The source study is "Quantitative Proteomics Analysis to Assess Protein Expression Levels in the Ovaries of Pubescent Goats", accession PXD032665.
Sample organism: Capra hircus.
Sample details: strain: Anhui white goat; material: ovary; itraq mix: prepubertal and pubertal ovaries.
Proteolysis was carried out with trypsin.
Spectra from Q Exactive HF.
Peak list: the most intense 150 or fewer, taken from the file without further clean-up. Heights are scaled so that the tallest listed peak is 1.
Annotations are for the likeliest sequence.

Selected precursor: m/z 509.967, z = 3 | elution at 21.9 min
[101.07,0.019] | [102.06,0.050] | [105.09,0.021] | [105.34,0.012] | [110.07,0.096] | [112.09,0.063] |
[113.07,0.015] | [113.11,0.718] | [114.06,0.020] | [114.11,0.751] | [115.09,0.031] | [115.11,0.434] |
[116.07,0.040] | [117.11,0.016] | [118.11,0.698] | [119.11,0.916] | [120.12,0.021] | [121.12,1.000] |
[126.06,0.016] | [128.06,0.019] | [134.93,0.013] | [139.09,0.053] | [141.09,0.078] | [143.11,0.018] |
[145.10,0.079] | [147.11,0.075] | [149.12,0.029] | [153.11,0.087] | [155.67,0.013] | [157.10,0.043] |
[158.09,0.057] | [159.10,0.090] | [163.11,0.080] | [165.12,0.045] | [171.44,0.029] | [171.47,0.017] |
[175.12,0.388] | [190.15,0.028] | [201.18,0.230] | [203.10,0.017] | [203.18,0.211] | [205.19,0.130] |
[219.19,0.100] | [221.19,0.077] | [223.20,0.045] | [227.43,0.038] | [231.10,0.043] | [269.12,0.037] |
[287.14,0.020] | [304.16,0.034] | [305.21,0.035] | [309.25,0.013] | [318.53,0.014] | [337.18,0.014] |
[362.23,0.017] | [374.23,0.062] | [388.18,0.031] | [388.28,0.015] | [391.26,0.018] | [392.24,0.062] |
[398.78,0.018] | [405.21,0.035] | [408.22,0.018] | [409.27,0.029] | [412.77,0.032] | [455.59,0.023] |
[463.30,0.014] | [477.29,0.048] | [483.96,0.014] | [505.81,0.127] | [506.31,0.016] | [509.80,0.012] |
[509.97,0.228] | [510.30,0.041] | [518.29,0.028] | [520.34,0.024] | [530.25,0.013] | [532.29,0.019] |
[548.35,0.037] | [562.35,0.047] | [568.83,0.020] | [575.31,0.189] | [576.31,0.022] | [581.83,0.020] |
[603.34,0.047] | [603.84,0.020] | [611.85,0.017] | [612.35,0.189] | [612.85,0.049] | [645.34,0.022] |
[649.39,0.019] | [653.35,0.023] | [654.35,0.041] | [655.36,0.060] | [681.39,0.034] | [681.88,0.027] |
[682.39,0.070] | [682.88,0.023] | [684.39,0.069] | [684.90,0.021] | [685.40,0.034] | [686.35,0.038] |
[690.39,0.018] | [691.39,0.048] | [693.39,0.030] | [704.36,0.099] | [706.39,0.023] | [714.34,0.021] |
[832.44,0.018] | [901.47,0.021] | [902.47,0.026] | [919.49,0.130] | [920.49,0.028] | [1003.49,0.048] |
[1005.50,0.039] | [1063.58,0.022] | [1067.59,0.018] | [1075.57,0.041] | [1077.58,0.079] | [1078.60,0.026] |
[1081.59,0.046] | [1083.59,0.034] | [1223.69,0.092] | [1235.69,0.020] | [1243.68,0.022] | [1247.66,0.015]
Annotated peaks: y_1+ +R (175.12) | y_2+ +E (304.16) | y_3+ +T (405.21) | y_4+ +L (518.29) | y_5+ +G (575.31) | y_6+ +E (704.36) | y_7++ +K(+304.21) (568.83) | b_1+ +(+304.21)-S (392.24) | b_2++ +K(+304.21) (412.77) | b_3++ +E (477.29) | b_4++ +G (505.81) | b_5++ +L (562.35) | y_1-NH3+ (158.09) | y_2-NH3+ (287.14) | y_3-NH3+ (388.18) | y_6-H2O+ (686.35) | parent+++ (509.97) | E immonium (102.06) | R-NH3 immonium (112.09) | tag reporter (113.11) | tag reporter (114.11) | tag reporter (115.11) | tag reporter (117.11) | tag reporter (118.11) | tag reporter (119.11) | tag reporter (120.12) | tag reporter (121.12) | b_4++ isotope (506.31) | parent+++ isotope (510.30) | y_5+ isotope (576.31)
Call: (+304.21)-SK(+304.21)EGLTER [0.99]
Mods: an iTRAQ 8-plex tag on the N-terminus and an iTRAQ 8-plex tag on K2
Molecular formula: C51[13C]14H114N18[15N]2O21
Cleavages seen: 7 of 7
Order taken from the database: none